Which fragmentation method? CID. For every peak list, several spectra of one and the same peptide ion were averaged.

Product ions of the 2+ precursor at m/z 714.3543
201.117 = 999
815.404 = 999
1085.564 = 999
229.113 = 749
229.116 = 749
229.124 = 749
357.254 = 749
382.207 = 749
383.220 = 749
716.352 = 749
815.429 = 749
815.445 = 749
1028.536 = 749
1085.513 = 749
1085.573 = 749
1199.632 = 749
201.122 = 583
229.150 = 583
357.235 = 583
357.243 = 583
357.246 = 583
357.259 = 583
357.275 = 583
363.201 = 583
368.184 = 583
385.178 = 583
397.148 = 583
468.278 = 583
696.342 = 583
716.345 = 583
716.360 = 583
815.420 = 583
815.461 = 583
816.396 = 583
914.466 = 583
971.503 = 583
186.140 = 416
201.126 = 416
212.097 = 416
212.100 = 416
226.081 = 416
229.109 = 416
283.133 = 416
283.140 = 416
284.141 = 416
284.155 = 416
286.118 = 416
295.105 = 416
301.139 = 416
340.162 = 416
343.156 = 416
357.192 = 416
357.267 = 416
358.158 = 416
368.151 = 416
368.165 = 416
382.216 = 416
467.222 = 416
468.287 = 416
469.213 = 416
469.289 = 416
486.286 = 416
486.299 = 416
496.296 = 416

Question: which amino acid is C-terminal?
Lysine, written K.

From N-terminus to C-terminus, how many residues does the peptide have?
It has 14 residues.

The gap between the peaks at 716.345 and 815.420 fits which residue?
The peaks are 99.075 apart, matching valine (V) with residue mass 99.068.

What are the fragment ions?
[(357.254, "y3"), (486.286, "y4"), (716.345, "y6"), (815.420, "y7"), (914.466, "y8"), (971.503, "y9"), (1028.536, "y10"), (1085.564, "y11"), (1199.632, "y12"), (229.116, "b2"), (343.156, "b3"), (468.278, "y4-H2O"), (201.122, "a2"), (286.118, "internal-NGGG")]

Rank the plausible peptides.
VENGGGVVDDEPLK
Estimated confidence: very strong, 99%
Could also be: none

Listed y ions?
y3, y4, y6, y7, y8, y9, y10, y11 and y12.

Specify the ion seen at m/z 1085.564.
m/z 1085.564 is labelled y11, which refers to the last 11 residues (GGGVVDDEPLK), charge 1+.